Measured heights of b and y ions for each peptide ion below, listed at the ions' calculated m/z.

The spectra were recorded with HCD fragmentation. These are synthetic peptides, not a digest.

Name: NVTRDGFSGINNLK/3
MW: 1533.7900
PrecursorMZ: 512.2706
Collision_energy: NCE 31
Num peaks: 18
147.113 9 y1
214.119 10 b2
260.197 5 y2
301.187 3 y5++
373.214 4 y7++
374.240 4 y3
488.283 26 y4
586.294 1 b5
601.367 9 y5
610.823 5 y11++
643.316 9 b6
658.388 27 y6
661.347 100 y12++
710.881 13 y13++
745.420 24 y7
790.384 7 b7
877.416 2 b8
934.438 3 b9

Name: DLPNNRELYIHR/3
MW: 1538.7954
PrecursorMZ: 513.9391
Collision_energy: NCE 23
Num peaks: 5
229.118 8 b2
425.262 2 y3
588.325 3 y4
607.823 4 y9++
656.349 100 y10++

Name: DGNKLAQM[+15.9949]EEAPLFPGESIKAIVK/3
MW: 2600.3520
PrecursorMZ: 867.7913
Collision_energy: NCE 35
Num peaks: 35
147.113 21 y1
173.056 3 b2
246.181 14 y2
287.099 5 b3
300.161 2 b6++
359.265 2 y3
364.190 3 b7++
415.194 10 b4
430.302 13 y4
437.708 10 b8++
472.792 7 y9++
502.229 12 b9++
521.319 76 y10++
528.278 20 b5
558.397 17 y5
566.751 20 b10++
594.853 24 y11++
599.315 25 b6
602.269 10 b11++
650.796 6 b12++
671.481 4 y6
699.921 8 y13++
727.373 18 b7
758.513 12 y7
874.409 7 b8
887.556 8 y8
944.578 24 y9
1003.451 7 b9
1041.630 100 y10
1132.494 8 b10
1188.699 17 y11
1203.531 30 b11
1301.783 3 y12
1398.836 8 y13
1413.668 3 b13

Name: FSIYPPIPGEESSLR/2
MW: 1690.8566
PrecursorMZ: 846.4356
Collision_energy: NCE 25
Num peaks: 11
235.108 2 b2
348.192 10 b3
511.255 7 b4
591.310 100 y5
608.308 2 b5
672.843 11 y12++
818.445 6 b7
874.427 17 y8
1084.563 11 y10
1181.616 52 y11
1344.679 3 y12

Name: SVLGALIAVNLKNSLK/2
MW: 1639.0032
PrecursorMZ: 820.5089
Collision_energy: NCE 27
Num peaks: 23
147.113 42 y1
187.108 27 b2
260.197 14 y2
300.192 8 b3
347.229 10 y3
357.213 8 b4
428.250 29 b5
461.272 16 y4
541.334 20 b6
606.887 8 y11++
654.419 11 b7
670.917 37 y13++
725.456 8 b8
727.459 59 y14++
816.494 26 y7
824.524 8 b9
915.562 47 y8
986.599 100 y9
1099.683 71 y10
1212.767 40 y11
1283.805 11 y12
1340.826 28 y13
1453.910 8 y14

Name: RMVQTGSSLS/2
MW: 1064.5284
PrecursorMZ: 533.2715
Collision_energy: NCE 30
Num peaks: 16
106.050 14 y1
219.134 18 y2
288.149 6 b2
306.166 2 y3
308.665 8 b5++
337.176 21 b6++
380.692 4 b7++
387.217 11 b3
393.198 5 y4
424.208 2 b8++
515.276 37 b4
616.324 14 b5
673.345 22 b6
760.377 28 b7
847.409 100 b8
960.493 15 b9

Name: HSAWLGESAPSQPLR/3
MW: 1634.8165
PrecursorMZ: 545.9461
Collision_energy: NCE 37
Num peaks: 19
175.119 11 y1
225.098 11 b2
296.135 10 b3
298.153 3 b5++
326.664 2 b6++
349.203 21 y6++
385.256 21 y3
482.215 20 b4
513.314 8 y4
595.299 23 b5
600.346 26 y5
652.320 15 b6
697.399 100 y6
768.436 5 y7
781.363 7 b7
855.468 9 y8
868.395 4 b8
939.432 1 b9
1041.532 2 y10

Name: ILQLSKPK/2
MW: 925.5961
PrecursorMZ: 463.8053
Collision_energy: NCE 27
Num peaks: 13
147.113 3 y1
227.175 46 b2
244.166 15 y2
350.721 26 y6++
355.234 27 b3
372.261 6 y3
407.263 42 y7++
459.293 30 y4
468.318 3 b4
555.350 2 b5
572.377 54 y5
700.435 100 y6
813.519 19 y7

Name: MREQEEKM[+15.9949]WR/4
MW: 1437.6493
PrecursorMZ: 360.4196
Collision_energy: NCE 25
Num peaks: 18
144.578 3 b2++
175.119 19 y1
209.099 3 b3++
288.149 15 b2
318.668 13 y4++
361.198 100 y2
383.189 18 y5++
417.191 10 b3
422.186 2 b9+++
436.544 66 y9+++
447.711 6 y6++
508.234 25 y3
511.740 3 y7++
545.250 11 b4
576.261 3 y8++
636.329 7 y4
674.293 3 b5
803.335 3 b6

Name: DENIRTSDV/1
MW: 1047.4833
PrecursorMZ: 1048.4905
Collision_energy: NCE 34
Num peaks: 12
245.077 25 b2
359.120 56 b3
421.193 2 y4
472.204 12 b4
577.294 6 y5
628.305 25 b5
690.378 8 y6
729.353 5 b6
804.421 24 y7
816.385 16 b7
931.412 100 b8
933.464 69 y8

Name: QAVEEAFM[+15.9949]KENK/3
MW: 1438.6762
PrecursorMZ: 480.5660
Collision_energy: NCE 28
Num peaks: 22
147.113 10 y1
200.103 7 b2
259.650 1 y4++
261.156 21 y2
299.171 3 b3
333.168 6 y5++
390.198 5 y3
406.702 14 y6++
442.221 40 y7++
506.742 50 y8++
518.293 14 y4
557.257 1 b5
571.263 100 y9++
620.798 58 y10++
628.294 2 b6
647.293 9 b11++
656.316 17 y11++
665.329 15 y5
812.397 11 y6
883.434 9 y7
1012.477 4 y8
1141.519 2 y9

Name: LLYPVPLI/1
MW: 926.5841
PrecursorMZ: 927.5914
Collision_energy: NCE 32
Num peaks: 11
227.175 32 b2
245.186 9 y2
342.239 100 y3
390.239 11 b3
441.307 4 y4
487.292 13 b4
538.360 11 y5
586.360 5 b5
683.413 12 b6
701.423 5 y6
796.497 3 b7